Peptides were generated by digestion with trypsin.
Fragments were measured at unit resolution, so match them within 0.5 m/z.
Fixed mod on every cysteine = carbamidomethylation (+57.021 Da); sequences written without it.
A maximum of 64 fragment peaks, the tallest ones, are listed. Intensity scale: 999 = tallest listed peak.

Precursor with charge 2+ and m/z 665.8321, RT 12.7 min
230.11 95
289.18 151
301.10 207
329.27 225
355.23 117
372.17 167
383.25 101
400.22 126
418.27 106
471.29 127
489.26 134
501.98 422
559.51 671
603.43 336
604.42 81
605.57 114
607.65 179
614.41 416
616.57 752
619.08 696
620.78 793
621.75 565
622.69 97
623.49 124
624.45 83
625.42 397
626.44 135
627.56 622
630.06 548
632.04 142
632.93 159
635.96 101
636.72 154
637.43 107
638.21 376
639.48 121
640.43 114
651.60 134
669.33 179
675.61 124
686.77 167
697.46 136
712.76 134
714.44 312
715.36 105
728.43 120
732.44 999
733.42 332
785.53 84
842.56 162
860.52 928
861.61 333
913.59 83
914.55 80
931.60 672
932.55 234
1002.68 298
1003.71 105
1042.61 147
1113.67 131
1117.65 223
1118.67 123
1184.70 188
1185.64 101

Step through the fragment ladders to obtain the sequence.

Converting the precursor at m/z 665.8321 (2+) to neutral mass gives 1329.650 Da.

The y series goes from the C-terminus, and its starting value is water plus a proton (19.018):
y? 289.18: +270.16 = a gap that fits N + R (order open)
y? 418.27: +129.09 = E
y? 489.26: +70.99 = A
y? 603.43: +114.17 = N
y? 732.44: +129.01 = E
y? 860.52: +128.08 = K/Q
y? 931.60: +71.08 = A
y? 1002.68: +71.08 = A
y? 1117.65: +114.97 = D
End of the y ladder to MH+: 213.01 = a gap that fits G + R, or N + V (order open)

The b-ion series, read from the N-terminus, with a start of 1.007 (one proton):
b? 329.27: +328.26 = unidentified residues
b? 400.22: +70.95 = A
b? 471.29: +71.07 = A
b? 728.43: +257.14 = a gap that fits A + W, or C(+57.02) + P, or E + K/Q, or R + T (order open)
b? 842.56: +114.13 = N
b? 913.59: +71.03 = A
b? 1042.61: +129.02 = E
b? 1113.67: +71.06 = A
b? 1184.70: +71.03 = A
Gap between the last b ion and the whole peptide (MH+, less water): 127.95 = K/Q

Reading, N- to C-terminus: [213.01 Da]DAA(K/Q)ENAEAA(K/Q) (unresolved stretches are given as masses).

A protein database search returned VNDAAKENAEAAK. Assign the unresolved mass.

- VN: calculated 213.111, observed 213.01
Peptide mass: 1329.652 Da (calculated).

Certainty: 99%
Ion assignments: [(289.18, "y3"), (329.27, "b3"), (383.25, "b4-NH3"), (400.22, "b4"), (418.27, "y4"), (471.29, "b5"), (489.26, "y5"), (501.98, "y10 2+"), (559.51, "y11 2+"), (603.43, "y6"), (604.42, "y6 iso1"), (616.57, "y12 2+"), (728.43, "b7"), (732.44, "y7"), (733.42, "y7 iso1"), (842.56, "b8"), (860.52, "y8"), (861.61, "y8 iso1"), (913.59, "b9"), (931.60, "y9"), (932.55, "y9 iso1"), (1002.68, "y10"), (1003.71, "y10 iso1"), (1042.61, "b10"), (1113.67, "b11"), (1117.65, "y11"), (1118.67, "y11 iso1"), (1184.70, "b12"), (1185.64, "b12 iso1")]